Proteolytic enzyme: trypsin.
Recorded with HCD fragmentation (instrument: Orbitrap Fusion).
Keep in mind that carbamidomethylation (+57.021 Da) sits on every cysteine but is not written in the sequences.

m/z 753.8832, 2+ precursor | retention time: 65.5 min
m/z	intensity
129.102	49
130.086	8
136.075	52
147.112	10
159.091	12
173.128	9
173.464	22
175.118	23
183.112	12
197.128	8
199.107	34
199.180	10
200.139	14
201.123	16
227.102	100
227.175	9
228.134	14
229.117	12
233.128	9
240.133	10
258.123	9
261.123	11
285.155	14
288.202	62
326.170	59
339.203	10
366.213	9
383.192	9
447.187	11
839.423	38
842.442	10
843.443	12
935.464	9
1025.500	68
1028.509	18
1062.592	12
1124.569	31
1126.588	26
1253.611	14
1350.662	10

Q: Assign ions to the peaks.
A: y1 +R = 175.118, y2 +I = 288.202, y7 = 839.423, y8 +W = 1025.500, y9 +V = 1124.569, y10 +E = 1253.611, y11 +P = 1350.662, b4 = 383.192, a2 = 129.102, int(VP) = 197.128, int(PE-CO) = 199.107, int(EV-CO) = 201.123, int(PE) = 227.102, int(EV) = 229.117, int(VPE) = 326.170, imm. Y = 136.075, imm. W = 159.091

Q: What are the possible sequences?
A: GVPEVWSSVYDIR
Confidence in the match: almost certain
Competing matches: none